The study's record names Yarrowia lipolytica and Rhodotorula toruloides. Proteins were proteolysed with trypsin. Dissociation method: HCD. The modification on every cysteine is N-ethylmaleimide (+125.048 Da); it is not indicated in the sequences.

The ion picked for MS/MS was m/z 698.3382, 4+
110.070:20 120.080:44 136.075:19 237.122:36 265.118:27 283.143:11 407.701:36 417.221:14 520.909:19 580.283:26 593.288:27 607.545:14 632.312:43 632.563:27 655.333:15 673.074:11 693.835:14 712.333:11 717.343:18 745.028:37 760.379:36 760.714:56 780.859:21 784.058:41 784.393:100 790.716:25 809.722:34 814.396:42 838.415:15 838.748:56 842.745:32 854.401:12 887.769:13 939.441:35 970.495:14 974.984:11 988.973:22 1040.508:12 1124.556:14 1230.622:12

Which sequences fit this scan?
  TYVGHGINQLFHCAPNVPHYAGNR: near certain, 99%

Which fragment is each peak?
110.070: Imm-H, 120.080: Imm-F, 136.075: Imm-Y, 237.122: a2, 265.118: b2, 407.701: y7^2+, 417.221: y4, 520.909: y13^3+, 580.283: y5, 607.545: y21^4+, 632.312: y22^4+, 632.563: y22^4+ isotope, 673.074: y23^4+, 693.835: p-H2O^4+, 712.333: y12^2+, 717.343: y6, 745.028: y19^3+, 780.859: y13^2+, 790.716: y20^3+, 809.722: y21^3+, 814.396: y7, 842.745: y22^3+, 854.401: y14^2+, 939.441: b16^2+, 988.973: b17^2+, 1124.556: y10, 1230.622: b11